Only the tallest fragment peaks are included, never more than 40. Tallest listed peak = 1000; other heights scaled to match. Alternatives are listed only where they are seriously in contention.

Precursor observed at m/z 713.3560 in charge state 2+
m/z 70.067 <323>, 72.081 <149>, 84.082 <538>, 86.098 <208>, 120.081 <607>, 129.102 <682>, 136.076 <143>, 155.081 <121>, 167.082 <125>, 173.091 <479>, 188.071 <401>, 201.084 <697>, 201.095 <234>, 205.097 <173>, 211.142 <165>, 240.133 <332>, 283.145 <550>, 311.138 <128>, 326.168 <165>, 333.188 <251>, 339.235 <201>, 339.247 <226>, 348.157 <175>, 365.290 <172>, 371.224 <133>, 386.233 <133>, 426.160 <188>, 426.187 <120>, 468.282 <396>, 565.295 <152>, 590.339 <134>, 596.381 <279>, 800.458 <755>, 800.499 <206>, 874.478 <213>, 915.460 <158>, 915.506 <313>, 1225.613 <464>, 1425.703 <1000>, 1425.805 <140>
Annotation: 205.097 -> y1; 333.188 -> y2; 590.339 -> y4; 800.458 -> y6; 915.506 -> y7; 1225.613 -> y9; 201.084 -> b2; 348.157 -> b3; 173.091 -> a2; 1425.703 -> p; 326.168 -> internal-DPL; 339.235 -> internal-PLK; 371.224 -> internal-LKE; 468.282 -> internal-PLKE; 70.067 -> imm. P; 86.098 -> imm. L/I; 120.081 -> imm. F; 136.076 -> imm. Y
Proposed peptide: AEFYDPLKEKW - 0.99
Mass error: -0.1 ppm | Intensity explained: 55% | Backbone bonds with an ion: 7 of 10 | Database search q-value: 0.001 | Protein match: Kelch-like protein 23 (KLHL23, Q8NBE8) | Organism: Homo sapiens | Measured neutral mass: 1424.697 Da | Stretches of unproven order: A1-E2, P6-L7, K8-E9

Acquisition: The specimen is from Homo sapiens. Sample details: strain: LCL 721.220; material: B-lymphoblast cell line; genotype: HLA-B*44:02 with tapasin; extract: MHC class I immunoaffinity purified peptides, acid eluted; fraction: 6. The experiment did not involve protease digestion of the sample. The instrument in this experiment was TripleTOF 5600.